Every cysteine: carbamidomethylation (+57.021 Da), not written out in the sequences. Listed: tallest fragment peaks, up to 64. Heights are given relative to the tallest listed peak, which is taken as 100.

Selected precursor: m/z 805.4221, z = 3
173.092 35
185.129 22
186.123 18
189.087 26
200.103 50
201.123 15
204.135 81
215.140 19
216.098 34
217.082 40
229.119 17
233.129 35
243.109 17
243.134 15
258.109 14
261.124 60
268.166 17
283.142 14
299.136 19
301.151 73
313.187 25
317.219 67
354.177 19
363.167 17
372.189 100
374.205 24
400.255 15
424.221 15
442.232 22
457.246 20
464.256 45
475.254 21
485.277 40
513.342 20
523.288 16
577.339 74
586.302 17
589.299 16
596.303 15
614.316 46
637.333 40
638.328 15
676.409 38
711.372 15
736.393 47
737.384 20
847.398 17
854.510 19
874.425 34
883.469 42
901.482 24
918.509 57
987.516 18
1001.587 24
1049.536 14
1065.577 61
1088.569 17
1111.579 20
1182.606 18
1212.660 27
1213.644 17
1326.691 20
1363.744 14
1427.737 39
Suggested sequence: TAQAIEPYITNFFNQVLM(+15.99)LGK
Confidence: 0.99
Chemical formula: C111H172N26O32S
Precursor mass error: +3.8 ppm
Intensity explained: 72%
Bond coverage: 16 of 20
Protein match: Sister chromatid cohesion protein PDS5 homolog B (PDS5B, Q9NTI5)
Location: 225-245
Stretches of unproven order: T1-A2, N11-F12, N14-Q15, G20-K21
Peak labels:
  204.135 y2
  317.219 y3
  464.256 y4
  577.339 y5
  676.409 y6
  918.509 y8
  1065.577 y9
  1326.691 y11
  1427.737 y12
  173.092 b2
  301.151 b3
  372.189 b4
  485.277 b5
  614.316 b6
  711.372 b7
  874.425 b8
  987.516 b9
  1088.569 b10
  186.123 y2-H2O
  400.255 y4-CH4SO
  513.342 y5-CH4SO
  854.510 y8-CH4SO
  901.482 y8-NH3
  1363.744 y12-CH4SO
  283.142 b3-H2O
  354.177 b4-H2O
  596.303 b6-H2O
  185.129 int AI
  200.103 int AQ
  215.140 int IT
  216.098 int TN
  233.129 int PY-CO
  243.109 int NQ
  243.134 int IE
  261.124 int PY
  313.187 int QAI
  363.167 int TNF
  442.232 int QAIE
  475.254 int PYIT
  589.299 int PYITN

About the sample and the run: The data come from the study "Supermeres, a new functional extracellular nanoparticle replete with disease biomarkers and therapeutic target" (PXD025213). This one is from Homo sapiens. The proteins were cleaved with trypsin. Setup: Q Exactive Plus, HCD.